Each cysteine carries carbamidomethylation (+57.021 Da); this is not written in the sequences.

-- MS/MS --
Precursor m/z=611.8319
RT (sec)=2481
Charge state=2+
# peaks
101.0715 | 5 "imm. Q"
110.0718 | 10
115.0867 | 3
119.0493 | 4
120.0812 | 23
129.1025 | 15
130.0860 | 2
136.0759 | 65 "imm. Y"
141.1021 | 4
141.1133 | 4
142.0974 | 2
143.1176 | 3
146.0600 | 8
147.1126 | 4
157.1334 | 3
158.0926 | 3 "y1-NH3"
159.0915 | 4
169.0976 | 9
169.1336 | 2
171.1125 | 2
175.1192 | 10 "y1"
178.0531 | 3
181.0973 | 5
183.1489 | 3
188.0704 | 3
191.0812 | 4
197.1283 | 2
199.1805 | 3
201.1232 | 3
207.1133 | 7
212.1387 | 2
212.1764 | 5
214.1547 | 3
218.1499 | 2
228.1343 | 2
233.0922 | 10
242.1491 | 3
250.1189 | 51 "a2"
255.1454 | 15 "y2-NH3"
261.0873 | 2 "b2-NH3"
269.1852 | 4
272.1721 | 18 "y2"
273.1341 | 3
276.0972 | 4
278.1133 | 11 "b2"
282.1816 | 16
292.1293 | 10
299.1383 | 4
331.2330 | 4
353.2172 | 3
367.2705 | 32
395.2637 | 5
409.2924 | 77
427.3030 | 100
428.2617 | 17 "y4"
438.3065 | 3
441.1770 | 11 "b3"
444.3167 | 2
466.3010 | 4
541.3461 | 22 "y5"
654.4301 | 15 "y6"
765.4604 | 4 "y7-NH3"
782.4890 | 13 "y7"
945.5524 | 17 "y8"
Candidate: NYYQILGVPR (0.99)
Mods: none
Chemical formula: C57H87N15O15
Monoisotopic mass: 1221.6506 Da
Explained intensity: 39%
Cleavages seen: 7 of 9

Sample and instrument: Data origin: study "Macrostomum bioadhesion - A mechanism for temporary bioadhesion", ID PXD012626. The sample originates from Macrostomum lignano. The sample: strain: DV1. Proteins were proteolysed with trypsin. Measured on Q Exactive (HCD).